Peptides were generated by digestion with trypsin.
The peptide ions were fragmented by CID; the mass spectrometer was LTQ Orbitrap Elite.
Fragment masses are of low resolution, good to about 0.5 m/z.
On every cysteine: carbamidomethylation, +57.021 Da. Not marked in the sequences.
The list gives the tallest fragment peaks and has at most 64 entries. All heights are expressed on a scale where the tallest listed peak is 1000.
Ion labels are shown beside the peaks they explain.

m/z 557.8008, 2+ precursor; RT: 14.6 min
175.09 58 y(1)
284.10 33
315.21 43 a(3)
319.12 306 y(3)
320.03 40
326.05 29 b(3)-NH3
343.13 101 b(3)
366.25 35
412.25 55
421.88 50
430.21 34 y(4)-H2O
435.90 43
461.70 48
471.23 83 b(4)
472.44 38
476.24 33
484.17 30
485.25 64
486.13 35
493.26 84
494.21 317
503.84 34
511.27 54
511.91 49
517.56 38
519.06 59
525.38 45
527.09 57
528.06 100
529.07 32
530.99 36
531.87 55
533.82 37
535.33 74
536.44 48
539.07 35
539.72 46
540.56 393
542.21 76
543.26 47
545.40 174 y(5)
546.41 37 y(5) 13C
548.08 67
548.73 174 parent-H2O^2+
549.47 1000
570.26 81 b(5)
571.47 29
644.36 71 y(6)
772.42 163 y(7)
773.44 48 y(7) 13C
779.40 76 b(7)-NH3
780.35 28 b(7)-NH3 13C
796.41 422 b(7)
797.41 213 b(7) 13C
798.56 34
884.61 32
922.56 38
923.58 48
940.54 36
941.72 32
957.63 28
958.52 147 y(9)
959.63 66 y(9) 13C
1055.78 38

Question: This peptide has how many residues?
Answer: Residues: 10.

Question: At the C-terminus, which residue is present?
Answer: Residue: arginine (R).

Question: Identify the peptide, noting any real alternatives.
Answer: RGEKVPEGSR [firm, 99%]

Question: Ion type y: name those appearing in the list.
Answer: y1, y3, y5, y6, y7 and y9.

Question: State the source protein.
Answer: Voltage-dependent potassium channel beta subunit (HNR31_002910, A0A7W0BZZ3), residues 219 to 228.

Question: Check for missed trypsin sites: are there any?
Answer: 2, namely after R1 and K4.

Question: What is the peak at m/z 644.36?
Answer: m/z 644.36 is due to y(6), that is, the last 6 residues (VPEGSR), charge 1+.